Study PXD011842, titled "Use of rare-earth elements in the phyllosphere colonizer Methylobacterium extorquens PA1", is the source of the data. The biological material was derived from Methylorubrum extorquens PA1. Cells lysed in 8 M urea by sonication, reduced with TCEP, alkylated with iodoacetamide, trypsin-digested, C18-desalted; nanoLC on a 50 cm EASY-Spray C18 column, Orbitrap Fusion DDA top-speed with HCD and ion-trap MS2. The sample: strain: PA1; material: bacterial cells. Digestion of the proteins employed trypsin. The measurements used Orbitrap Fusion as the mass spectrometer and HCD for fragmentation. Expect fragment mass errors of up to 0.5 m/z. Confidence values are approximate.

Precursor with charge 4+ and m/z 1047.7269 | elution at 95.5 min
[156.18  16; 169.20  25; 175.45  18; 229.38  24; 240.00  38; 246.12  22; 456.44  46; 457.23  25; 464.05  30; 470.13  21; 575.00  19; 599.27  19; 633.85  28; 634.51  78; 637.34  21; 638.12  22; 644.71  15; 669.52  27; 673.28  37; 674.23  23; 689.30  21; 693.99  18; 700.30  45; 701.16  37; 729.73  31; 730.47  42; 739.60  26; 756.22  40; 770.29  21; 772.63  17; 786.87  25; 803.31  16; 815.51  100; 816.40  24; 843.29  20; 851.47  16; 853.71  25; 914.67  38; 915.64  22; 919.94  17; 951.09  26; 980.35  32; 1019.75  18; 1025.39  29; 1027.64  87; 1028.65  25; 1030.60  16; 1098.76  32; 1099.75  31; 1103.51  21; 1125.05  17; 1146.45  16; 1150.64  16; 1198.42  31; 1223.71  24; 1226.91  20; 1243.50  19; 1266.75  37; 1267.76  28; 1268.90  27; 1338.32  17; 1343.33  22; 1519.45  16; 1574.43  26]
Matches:
  MGC(cam)DWHGTSADGVTVEPVYC(cam)LGLC(cam)ANAPAALVDDEPLAR | 90%
Elemental formula: C178H275N49O60S4; Calculated mass: 4186.8857 Da; Precursor mass error: -1.7 ppm; Intensity explained: 36%; Bond coverage: 12 of 38; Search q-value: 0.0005; Taxon: Methylorubrum extorquens; Precursor neutral mass: 4186.878 Da; Residues whose order the peaks leave open: M1-D4, W5-A10, D11-E16, P17-N26, P28-A29, D34-E35, P36-L37, A38-R39
Annotation: {"y2": 246.12, "y4": 456.44, "y6": 700.30, "y7": 815.51, "y8": 914.67, "y9": 1027.64, "y10": 1098.76, "y12": 1266.75, "y12^2": 633.85, "y13^2": 669.52, "y23^2": 1243.50, "b4": 464.05, "b10": 1103.51, "y1 or b3^2": 175.45, "y7 M+1": 816.40, "y8 M+1": 915.64, "y9 M+1": 1028.65, "y12 M+1": 1267.76}